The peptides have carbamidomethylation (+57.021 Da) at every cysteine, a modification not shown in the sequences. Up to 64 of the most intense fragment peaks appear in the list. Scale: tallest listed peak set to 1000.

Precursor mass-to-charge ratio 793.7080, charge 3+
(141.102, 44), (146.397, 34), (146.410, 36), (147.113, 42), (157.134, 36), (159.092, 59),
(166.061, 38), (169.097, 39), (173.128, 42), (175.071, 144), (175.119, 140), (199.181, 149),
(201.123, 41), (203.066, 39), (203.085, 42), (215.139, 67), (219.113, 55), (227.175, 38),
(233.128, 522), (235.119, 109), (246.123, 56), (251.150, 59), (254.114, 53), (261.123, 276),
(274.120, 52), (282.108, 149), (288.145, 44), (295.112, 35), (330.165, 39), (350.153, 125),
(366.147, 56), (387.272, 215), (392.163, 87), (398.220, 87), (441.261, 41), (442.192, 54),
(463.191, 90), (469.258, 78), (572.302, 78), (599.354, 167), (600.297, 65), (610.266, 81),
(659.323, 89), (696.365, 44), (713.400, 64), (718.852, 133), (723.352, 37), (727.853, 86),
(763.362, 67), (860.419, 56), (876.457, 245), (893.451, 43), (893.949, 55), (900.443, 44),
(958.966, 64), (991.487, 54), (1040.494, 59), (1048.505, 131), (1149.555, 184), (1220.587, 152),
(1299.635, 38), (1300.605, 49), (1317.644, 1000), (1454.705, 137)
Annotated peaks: y1 +R = 175.119, y3 +LV = 387.272, y5 +PD = 599.354, y6 +N = 713.400, y7 +Y = 876.457, y8 +D = 991.487, y9 +G = 1048.505, y10 +T = 1149.555, y11 +A = 1220.587, y12 +P = 1317.644, y12++ = 659.323, y13 +H = 1454.705, y13++ = 727.853, y16++ +AFI = 893.451, y17++ +M = 958.966, y18++ +Y = 1040.494, b2 +DS = 203.066, y6-NH3 = 696.365, y12-H2O = 1299.635, y12-NH3 = 1300.605, y13-H2O++ = 718.852, b3-H2O = 282.108, a2 = 175.071, internal-PA-CO = 141.102, internal-PA = 169.097, internal-MA = 203.085, internal-AF = 219.113, internal-PY-CO = 233.128, internal-HP = 235.119, internal-IH = 251.150, internal-PY = 261.123, internal-YM = 295.112, internal-MAF = 350.153, internal-YMA = 366.147, internal-PYM = 392.163, internal-FIH = 398.220, internal-PATGD = 442.192, internal-AFIH = 469.258, internal-PYMAF = 610.266, internal-PYMAFI = 723.352, y16++ 13C = 893.949
Top candidate: DSPYMAFIHPATGDYNPDLVR, near certain, 99%
Elemental formula: C107H155N27O33S
Share of listed intensity explained: 81%
Bonds covered: 15 of 20
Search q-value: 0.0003
From protein: Filamin B (FLNB, A0A5F5PVA4)
Protein's organism: Equus caballus
Observed mass: 2378.102 Da
Order not shown by the fragments: D1-S2, A6-I8, P17-D18, L19-V20

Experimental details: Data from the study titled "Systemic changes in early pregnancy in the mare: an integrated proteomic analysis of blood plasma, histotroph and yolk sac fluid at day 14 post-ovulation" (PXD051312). Sample organism: Equus caballus. Proteins were digested with trypsin. MS2 fragmentation method: HCD.